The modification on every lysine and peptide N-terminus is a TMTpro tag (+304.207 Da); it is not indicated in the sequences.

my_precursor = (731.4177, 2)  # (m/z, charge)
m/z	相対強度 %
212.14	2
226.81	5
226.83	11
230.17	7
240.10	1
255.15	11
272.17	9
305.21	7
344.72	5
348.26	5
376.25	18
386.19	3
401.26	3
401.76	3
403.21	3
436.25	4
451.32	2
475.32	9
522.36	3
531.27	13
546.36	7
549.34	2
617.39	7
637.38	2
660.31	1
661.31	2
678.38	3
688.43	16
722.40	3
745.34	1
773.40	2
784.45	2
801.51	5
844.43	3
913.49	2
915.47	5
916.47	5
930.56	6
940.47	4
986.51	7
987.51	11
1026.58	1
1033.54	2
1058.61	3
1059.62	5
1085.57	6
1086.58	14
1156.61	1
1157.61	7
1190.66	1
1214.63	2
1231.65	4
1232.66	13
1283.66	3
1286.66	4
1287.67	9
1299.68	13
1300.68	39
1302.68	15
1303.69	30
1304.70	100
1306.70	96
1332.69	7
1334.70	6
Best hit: MIEFDAK, probability 0.90
Theoretical neutral mass: 1460.8194 Da | Mass error: +1.0 ppm | Bond coverage: 6 of 6 | Order taken from the database: none
Annotated peaks: 451.32 (y1), 522.36 (y2), 637.38 (y3), 784.45 (y4), 913.49 (y5), 1026.58 (y6), 436.25 (b1), 549.34 (b2), 678.38 (b3), 940.47 (b5), 305.21 (whole tag)
Probable second peptide in the scan: AVAAALEQMPR/2 at m/z 730.91, with 272.17 (y2), 403.21 (y3), 475.32 (b2), 531.27 (y4), 546.36 (b3), 617.39 (b4), 660.31 (y5), 688.43 (b5), 773.40 (y6), 801.51 (b6), 844.43 (y7), 915.47 (y8), 930.56 (b7), 986.51 (y9), 1058.61 (b8), 1085.57 (y10)

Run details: Protease used: trypsin. Analysis was carried out on Orbitrap Fusion Lumos.